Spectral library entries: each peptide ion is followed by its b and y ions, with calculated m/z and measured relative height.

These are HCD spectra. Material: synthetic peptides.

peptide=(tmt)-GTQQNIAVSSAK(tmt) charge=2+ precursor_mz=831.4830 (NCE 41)
287.192 [20][b1] 376.276 [44][y1] 388.239 [31][b2] 447.313 [25][y2]
516.298 [41][b3] 534.345 [24][y3] 621.377 [53][y4] 644.357 [42][b4]
720.445 [25][y5] 758.399 [100][b5] 791.482 [39][y6] 871.484 [46][b6]
904.567 [11][y7] 942.521 [50][b7] 1018.609 [8][y8] 1041.589 [18][b8]
1128.621 [7][b9] 1146.668 [5][y9] 1215.653 [3][b10] 1274.727 [2][y10]
1286.690 [3][b11] 1375.774 [1][y11]

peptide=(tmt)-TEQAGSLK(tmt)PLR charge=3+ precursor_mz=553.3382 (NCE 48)
175.119 [100][y1] 288.203 [3][y2] 331.218 [25][b1] 385.256 [42][y3]
460.260 [54][b2] 535.848 [5][y8++] 588.319 [40][b3] 637.379 [6][b8++]
659.356 [16][b4] 664.398 [6][y10++] 716.378 [16][b5] 742.514 [3][y4]
803.410 [20][b6] 916.494 [8][b7] 999.651 [9][y7] 1070.688 [8][y8]

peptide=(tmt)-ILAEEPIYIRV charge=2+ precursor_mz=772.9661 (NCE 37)
274.187 [10][y2] 343.254 [100][b1] 387.271 [6][y3] 456.338 [49][b2]
527.375 [29][b3] 550.335 [6][y4] 656.418 [41][b4] 663.419 [2][y5]
714.427 [15][b10++] 760.472 [66][y6] 785.461 [85][b5] 882.513 [10][b6]
889.514 [19][y7] 995.597 [26][b7] 1018.557 [11][y8] 1089.594 [25][y9]
1158.661 [9][b8] 1202.678 [43][y10] 1271.745 [3][b9]

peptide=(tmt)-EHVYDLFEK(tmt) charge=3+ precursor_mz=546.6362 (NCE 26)
248.639 [3][b2++] 298.174 [11][b3++] 326.697 [5][y3++] 359.213 [2][b1]
376.276 [23][y1] 379.705 [7][b4++] 383.239 [1][y4++] 437.219 [100][b5++]
493.761 [27][b6++] 496.272 [22][b2] 505.318 [48][y2] 522.284 [1][y6++]
567.295 [4][b7++] 595.340 [16][b3] 631.816 [4][b8++] 652.387 [43][y3]
758.403 [2][b4] 765.471 [9][y4] 873.430 [13][b5] 880.498 [13][y5]
986.514 [7][b6] 1043.561 [4][y6]

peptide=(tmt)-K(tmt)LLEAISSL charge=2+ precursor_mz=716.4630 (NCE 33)
132.102 [2][y1] 219.134 [10][y2] 306.166 [6][y3] 419.250 [1][y4]
471.823 [34][b4++] 507.342 [91][b5++] 563.884 [100][b6++] 587.428 [4][b1]
607.400 [71][b7++] 650.916 [23][b8++] 700.512 [2][b2] 813.596 [2][b3]
942.639 [3][b4] 1013.676 [6][b5] 1126.760 [4][b6] 1213.792 [1][b7]

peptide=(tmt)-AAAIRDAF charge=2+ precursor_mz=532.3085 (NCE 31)
166.086 [23][y1] 237.123 [9][y2] 301.207 [16][b1] 352.150 [1][y3]
356.737 [31][b5++] 372.244 [13][b2] 414.250 [100][b6++] 443.282 [49][b3]
449.769 [26][b7++] 508.251 [4][y4] 556.366 [46][b4] 621.336 [6][y5]
692.373 [11][y6] 763.410 [30][y7]

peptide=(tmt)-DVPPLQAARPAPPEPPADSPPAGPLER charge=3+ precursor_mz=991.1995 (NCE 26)
175.119 [2][y1] 345.197 [6][b1] 444.266 [16][b2] 541.318 [1][b3]
589.348 [5][b9++] 652.336 [5][y13++] 673.393 [4][b11++] 751.455 [2][b5]
813.910 [4][y16++] 834.967 [37][b14++] 836.462 [4][y8] 923.495 [48][y9]
967.539 [3][b17++] 976.005 [2][y19++] 1025.052 [100][b18++] 1068.568 [8][b19++]
1201.139 [3][b22++] 1216.140 [4][y24++] 1229.650 [2][b23++] 1264.666 [47][y25++]
1303.664 [17][y13] 1314.201 [8][y26++] 1345.779 [1][b11] 1399.240 [6][b26++]
1626.812 [2][y16] 1794.902 [2][y18]

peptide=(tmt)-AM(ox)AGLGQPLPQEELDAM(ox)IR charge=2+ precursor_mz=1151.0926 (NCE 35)
175.119 [64][y1] 288.203 [29][y2] 301.207 [100][b1] 435.238 [4][y3]
448.243 [40][b2] 506.276 [69][y4] 519.280 [22][b3] 576.301 [31][b4]
609.295 [4][y10++] 621.302 [7][y5] 689.385 [42][b5] 734.387 [11][y6]
746.407 [31][b6] 863.429 [4][y7] 874.465 [100][b7] 971.518 [4][b8]
1084.602 [62][b9] 1120.530 [4][y9] 1217.583 [42][y10] 1309.714 [4][b11]
1330.667 [7][y11] 1427.720 [40][y12] 1612.800 [13][y14] 1782.906 [4][y16]
1853.943 [7][y17]

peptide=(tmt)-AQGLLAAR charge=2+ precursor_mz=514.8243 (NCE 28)
175.119 [100][y1] 246.156 [5][y2] 300.695 [3][y6++] 301.207 [34][b1]
317.193 [6][y3] 429.266 [15][b2] 486.287 [18][b3] 543.361 [2][y5]
599.371 [35][b4] 600.383 [21][y6] 712.456 [28][b5] 728.441 [17][y7]
783.493 [28][b6] 854.530 [23][b7]

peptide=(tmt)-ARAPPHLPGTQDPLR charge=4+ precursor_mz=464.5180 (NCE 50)
175.119 [75][y1] 193.132 [5][y3++] 229.158 [32][b2++] 264.676 [16][b3++]
288.203 [9][y2] 301.207 [9][b1] 313.203 [44][b4++] 361.729 [69][b5++]
385.256 [100][y3] 430.259 [31][b6++] 457.308 [13][b2] 486.801 [2][b7++]
500.283 [3][y4] 528.346 [4][b3] 625.398 [1][b4] 628.341 [3][y5]
722.451 [10][b5] 729.389 [2][y6] 786.410 [8][y7] 859.510 [4][b6]
883.463 [2][y8]

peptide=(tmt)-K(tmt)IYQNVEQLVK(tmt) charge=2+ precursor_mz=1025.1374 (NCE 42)
376.276 [75][y1] 475.344 [30][y2] 553.342 [40][b5++] 587.428 [100][b1]
588.428 [29][y3] 602.876 [16][b6++] 667.398 [24][b7++] 700.512 [31][b2]
716.487 [10][y4] 731.427 [8][b8++] 731.927 [3][y10++] 837.503 [2][b10++]
845.529 [7][y5] 863.576 [18][b3] 944.598 [3][y6] 991.634 [14][b4]
1058.641 [3][y7] 1105.677 [29][b5] 1186.699 [2][y8] 1204.745 [8][b6]
1333.788 [12][b7] 1349.763 [2][y9] 1461.847 [9][b8] 1462.847 [5][y10]
1574.931 [2][b9]